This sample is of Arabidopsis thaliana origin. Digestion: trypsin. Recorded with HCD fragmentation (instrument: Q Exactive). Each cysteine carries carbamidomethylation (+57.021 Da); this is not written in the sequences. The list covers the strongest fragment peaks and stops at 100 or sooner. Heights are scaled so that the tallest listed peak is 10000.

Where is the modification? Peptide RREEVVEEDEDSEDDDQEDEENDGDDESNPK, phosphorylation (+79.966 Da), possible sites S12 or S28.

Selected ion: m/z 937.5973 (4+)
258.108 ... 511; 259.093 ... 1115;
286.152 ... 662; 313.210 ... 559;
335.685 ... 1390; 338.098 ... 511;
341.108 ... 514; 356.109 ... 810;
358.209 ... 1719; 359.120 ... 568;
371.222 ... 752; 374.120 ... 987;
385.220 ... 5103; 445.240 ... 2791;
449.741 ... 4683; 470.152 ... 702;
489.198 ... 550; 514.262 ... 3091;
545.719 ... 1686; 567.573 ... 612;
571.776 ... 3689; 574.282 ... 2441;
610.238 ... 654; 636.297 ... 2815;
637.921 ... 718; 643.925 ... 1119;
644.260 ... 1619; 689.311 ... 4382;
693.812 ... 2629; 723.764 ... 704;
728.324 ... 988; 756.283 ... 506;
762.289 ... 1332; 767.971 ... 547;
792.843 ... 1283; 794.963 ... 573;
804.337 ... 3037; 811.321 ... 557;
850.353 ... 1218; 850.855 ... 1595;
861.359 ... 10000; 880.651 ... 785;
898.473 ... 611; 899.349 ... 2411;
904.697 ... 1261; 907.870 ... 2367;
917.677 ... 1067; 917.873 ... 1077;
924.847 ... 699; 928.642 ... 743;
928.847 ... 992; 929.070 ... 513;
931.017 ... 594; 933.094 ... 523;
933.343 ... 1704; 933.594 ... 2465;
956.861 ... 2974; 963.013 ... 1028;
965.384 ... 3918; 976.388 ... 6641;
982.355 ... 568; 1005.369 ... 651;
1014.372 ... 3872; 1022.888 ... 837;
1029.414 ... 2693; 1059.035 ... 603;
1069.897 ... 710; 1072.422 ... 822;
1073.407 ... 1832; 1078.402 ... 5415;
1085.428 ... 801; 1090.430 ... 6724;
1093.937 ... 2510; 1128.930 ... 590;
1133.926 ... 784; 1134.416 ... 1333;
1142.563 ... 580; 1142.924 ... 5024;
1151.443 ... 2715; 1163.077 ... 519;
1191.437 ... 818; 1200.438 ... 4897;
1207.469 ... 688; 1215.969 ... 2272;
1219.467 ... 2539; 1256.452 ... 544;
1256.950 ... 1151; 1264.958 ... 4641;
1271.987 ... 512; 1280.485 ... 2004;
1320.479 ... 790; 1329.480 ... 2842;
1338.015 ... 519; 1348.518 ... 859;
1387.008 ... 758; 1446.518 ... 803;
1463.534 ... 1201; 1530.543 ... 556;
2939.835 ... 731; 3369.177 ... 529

A modification at S12 accounts for y8 at 861.359, y9 at 976.388 and y10 at 1090.430, whereas one at S28 does not. The site of modification is S12; the peptide is RREEVVEEDEDS(ph)EDDDQEDEENDGDDESNPK.

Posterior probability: 0.99
Assigned peaks: 258.108 -> QE internal | 259.093 -> EE internal | 286.152 -> b4^2 | 313.210 -> b2 | 335.685 -> b5^2 | 356.109 -> EED-18 internal | 358.209 -> y3 | 359.120 -> DDQ internal | 374.120 -> EED internal | 385.220 -> b6^2 | 445.240 -> y4 | 449.741 -> b7^2 | 514.262 -> b8^2 | 545.719 -> y10^2 | 571.776 -> b9^2 | 574.282 -> y5 | 610.238 -> y11^2 | 636.297 -> b10^2 | 689.311 -> y6 | 693.812 -> b11^2 | 723.764 -> y13-17^2 | 728.324 -> b12-98^2 | 762.289 -> b18^3 | 792.843 -> b13-98^2 | 804.337 -> y7 | 850.353 -> b14-98^2 | 850.855 -> b14-98^2 13C | 861.359 -> y8 | 898.473 -> b7 | 899.349 -> b14^2 | 907.870 -> b15-98^2 | 933.094 -> precursor-18^4 | 933.343 -> precursor-17^4 | 933.594 -> precursor-17^4 13C | 956.861 -> b15^2 | 963.013 -> b23^3 | 965.384 -> b16-98^2 | 976.388 -> y9 | 1005.369 -> b16-18^2 | 1014.372 -> b16^2 | 1029.414 -> b17-98^2 | 1069.897 -> b17-17^2 | 1072.422 -> y10-18 | 1073.407 -> y10-17 | 1078.402 -> b17^2 | 1090.430 -> y10 | 1093.937 -> b18-98^2 | 1133.926 -> b18-18^2 | 1134.416 -> b18-17^2 | 1142.924 -> b18^2 | 1151.443 -> b19-98^2 | 1191.437 -> b19-18^2 | 1200.438 -> b19^2 | 1215.969 -> b20-98^2 | 1219.467 -> y11 | 1256.452 -> b20-17^2 | 1256.950 -> b20-17^2 13C | 1264.958 -> b20^2 | 1280.485 -> b21-98^2 | 1320.479 -> b21-18^2 | 1329.480 -> b21^2 | 1348.518 -> y12 | 1446.518 -> y13-17 | 1463.534 -> y13